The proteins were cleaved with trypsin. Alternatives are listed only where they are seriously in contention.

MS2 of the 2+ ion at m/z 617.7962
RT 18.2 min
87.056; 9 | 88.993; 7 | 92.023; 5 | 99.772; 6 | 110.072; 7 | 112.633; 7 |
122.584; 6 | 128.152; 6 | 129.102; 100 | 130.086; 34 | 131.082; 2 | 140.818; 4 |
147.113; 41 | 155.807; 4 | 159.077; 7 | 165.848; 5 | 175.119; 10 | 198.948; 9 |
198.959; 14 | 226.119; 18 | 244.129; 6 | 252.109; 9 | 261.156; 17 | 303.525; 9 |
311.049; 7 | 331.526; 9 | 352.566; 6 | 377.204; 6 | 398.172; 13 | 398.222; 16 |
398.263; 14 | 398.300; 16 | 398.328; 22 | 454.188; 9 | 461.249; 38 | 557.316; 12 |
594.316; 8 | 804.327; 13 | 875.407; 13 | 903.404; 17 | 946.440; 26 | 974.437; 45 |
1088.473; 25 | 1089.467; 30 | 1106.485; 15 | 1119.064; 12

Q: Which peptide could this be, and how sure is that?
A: TGNDMREVANK [secure]

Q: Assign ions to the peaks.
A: 87.056: N immonium; 129.102: y1-H2O; 130.086: y1-NH3; 131.082: a2; 147.113: y1; 159.077: b2; 244.129: y2-NH3; 261.156: y2; 804.327: b7; 875.407: a8; 903.404: b8; 946.440: a9; 974.437: b9; 1088.473: b10; 1089.467: b10 isotope